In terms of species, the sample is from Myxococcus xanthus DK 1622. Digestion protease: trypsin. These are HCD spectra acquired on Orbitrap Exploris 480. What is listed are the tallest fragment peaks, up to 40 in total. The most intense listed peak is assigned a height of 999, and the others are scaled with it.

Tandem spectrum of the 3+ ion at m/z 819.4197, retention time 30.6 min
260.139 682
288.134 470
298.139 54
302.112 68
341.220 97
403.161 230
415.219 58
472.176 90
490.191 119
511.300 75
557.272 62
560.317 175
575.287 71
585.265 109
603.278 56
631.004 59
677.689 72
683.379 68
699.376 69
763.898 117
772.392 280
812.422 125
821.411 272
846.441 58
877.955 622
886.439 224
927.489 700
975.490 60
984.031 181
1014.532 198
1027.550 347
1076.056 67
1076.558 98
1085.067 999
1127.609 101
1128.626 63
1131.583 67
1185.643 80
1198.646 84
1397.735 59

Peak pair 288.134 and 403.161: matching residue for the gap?
Spacing 115.027 -> aspartate (D), residue mass 115.027.

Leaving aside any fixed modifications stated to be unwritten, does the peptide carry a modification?
Modifications to report: none.

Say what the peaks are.
a2	260.139
b2	288.134
internal-WD	302.112
b3	403.161
internal-DSLV	415.219
b4-H2O	472.176
b4	490.191
y5	560.317
b5-H2O	585.265
b5	603.278
y13++	699.376
y14++	763.898
y7	772.392
y15++	821.411
y16++	877.955
y8	886.439
y17++	927.489
y18++	984.031
y9	1014.532
y19++	1027.550
y20-H2O++	1076.056
y20-NH3++	1076.558
y20++	1085.067
y10	1127.609
y11	1198.646
y13	1397.735

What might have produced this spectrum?
TWDSLVLDEAQAIKNPDSQVAR
Reliability: very strong, 99%
Alternatives: none in contention

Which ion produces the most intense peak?
The ion at m/z 1085.067 is y20++, corresponding to the last 20 residues (DSLVLDEAQAIKNPDSQVAR), charge 2+.

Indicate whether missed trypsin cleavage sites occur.
n = 1; after K14.

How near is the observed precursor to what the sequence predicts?
Error +1.2 ppm vs. calculated m/z 819.4187.